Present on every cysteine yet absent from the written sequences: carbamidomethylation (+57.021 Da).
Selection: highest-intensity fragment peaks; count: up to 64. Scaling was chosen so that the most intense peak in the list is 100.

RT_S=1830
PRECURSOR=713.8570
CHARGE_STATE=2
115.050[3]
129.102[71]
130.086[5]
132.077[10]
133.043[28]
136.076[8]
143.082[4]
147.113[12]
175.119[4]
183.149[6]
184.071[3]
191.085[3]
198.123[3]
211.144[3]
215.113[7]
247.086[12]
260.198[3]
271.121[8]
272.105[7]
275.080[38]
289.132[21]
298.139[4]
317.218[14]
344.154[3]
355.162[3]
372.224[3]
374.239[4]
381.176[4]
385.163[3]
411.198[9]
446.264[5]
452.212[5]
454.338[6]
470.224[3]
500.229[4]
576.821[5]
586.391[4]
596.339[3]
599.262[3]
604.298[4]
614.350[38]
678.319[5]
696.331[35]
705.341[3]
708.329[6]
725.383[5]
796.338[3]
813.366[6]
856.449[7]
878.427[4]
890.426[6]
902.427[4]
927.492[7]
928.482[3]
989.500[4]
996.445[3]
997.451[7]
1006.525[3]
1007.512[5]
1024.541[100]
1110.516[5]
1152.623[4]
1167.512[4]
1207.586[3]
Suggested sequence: GGCKPANQPAEGLK (99%)
Mods: only the fixed ones
Elemental formula: C59H99N19O20S
Calculated mass: 1425.7034 Da
Mass error: -2.8 ppm
Explained intensity: 69%
Protein match: G protein-regulated inducer of neurite outgrowth 3 (Gprin3, Q8BWS5)
Protein's organism: Mus musculus
Precursor neutral mass: 1425.699 Da
Order not shown by the fragments: N7-Q8, P9-A10
Assigned peaks: b2 = 115.050, y1-H2O = 129.102, y1-NH3 = 130.086, C(cam) immonium = 133.043, y1 = 147.113, a3 = 247.086, y2 = 260.198, b3 = 275.080, CK internal = 289.132, PAE internal = 298.139, y3 = 317.218, PAEG internal = 355.162, b4-H2O = 385.163, PANQ internal = 411.198, y4 = 446.264, b5 = 500.229, y11++ = 576.821, y6-H2O = 596.339, y6 = 614.350, prec-NH3++ = 705.341, y7-NH3 = 725.383, b8-NH3 = 796.338, b8 = 813.366, y8 = 856.449, y9 = 927.492, y10-H2O = 1006.525, y10-NH3 = 1007.512, y10 = 1024.541, y11 = 1152.623, b12 = 1167.512

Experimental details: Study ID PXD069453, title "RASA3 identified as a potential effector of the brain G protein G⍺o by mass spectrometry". Sample from Mus musculus. Peptides were generated by digestion with trypsin. MS/MS acquired on Q Exactive Plus.